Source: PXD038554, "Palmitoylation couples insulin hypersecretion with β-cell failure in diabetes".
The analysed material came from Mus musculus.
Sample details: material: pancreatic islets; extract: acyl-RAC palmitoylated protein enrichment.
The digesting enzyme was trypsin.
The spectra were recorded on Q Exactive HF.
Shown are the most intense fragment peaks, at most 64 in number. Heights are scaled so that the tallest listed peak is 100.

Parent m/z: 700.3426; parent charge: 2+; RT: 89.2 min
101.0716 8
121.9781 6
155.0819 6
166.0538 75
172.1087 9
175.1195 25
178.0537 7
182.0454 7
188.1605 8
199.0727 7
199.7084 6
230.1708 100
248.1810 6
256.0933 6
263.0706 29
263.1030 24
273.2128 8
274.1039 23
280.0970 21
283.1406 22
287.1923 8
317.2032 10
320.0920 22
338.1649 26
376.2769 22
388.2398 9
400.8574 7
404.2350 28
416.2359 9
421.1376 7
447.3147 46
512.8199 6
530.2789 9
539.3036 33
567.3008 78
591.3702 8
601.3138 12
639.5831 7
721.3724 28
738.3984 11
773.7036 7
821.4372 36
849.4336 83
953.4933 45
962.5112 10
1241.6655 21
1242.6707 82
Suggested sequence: (tmt)-SSYPGQITGNM(ox) (confidence 0.99)
Mods: a TMT 6/10/11-plex tag on the N-terminus and oxidation on M11; Chemical formula: C56[13C]4H95N14[15N]O21S; Precursor error: +3.9 ppm; Cleavages seen: 8 of 10; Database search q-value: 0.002; Neutral mass: 1398.671 Da; Order not shown by the fragments: P4-G5, T8-G9
Labelled peaks: 101.07 imm(Q); 166.05 y1; 230.17 tag ion; 263.07 y2-NH3; 280.10 y2; 283.14 PGQ internal; 317.20 b1; 320.09 y3-NH3; 404.24 b2; 421.14 y4-NH3; 539.30 a3; 567.30 b3; 721.37 b5; 821.44 a6; 849.43 b6; 962.51 b7